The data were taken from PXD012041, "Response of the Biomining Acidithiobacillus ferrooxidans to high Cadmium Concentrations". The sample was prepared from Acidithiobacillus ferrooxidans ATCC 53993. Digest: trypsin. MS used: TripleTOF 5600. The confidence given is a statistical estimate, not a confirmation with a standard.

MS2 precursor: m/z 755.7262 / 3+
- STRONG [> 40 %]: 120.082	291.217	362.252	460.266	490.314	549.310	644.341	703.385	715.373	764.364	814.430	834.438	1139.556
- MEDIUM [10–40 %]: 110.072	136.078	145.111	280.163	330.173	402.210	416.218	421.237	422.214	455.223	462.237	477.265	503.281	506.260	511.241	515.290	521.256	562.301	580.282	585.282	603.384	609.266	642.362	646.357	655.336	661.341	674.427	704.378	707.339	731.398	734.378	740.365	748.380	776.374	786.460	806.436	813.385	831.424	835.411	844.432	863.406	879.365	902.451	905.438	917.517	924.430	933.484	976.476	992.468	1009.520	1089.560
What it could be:
#1 (itraq4)-ADALEAVIGAAFLDGGFGAAER (confidence 90%)
Mods: an iTRAQ 4-plex tag on the N-terminus; Precursor error: +0.4 ppm; Backbone bonds with an ion: 9 of 21; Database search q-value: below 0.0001; Protein: Ribonuclease 3 (rnc, A0A2W1K518); Position in protein: 111-132; Protein's organism: Acidithiobacillus ferrooxidans; Precursor neutral mass: 2264.157 Da; Residues whose order the peaks leave open: A1-A3, I8-A11, L13-D14, G16-R22
Ion assignments: 707.34 (y7), 764.36 (y8), 992.47 (y10), 1139.56 (y11), 402.21 (b3), 515.29 (b4), 644.34 (b5), 715.37 (b6), 814.43 (b7), 120.08 (imm F)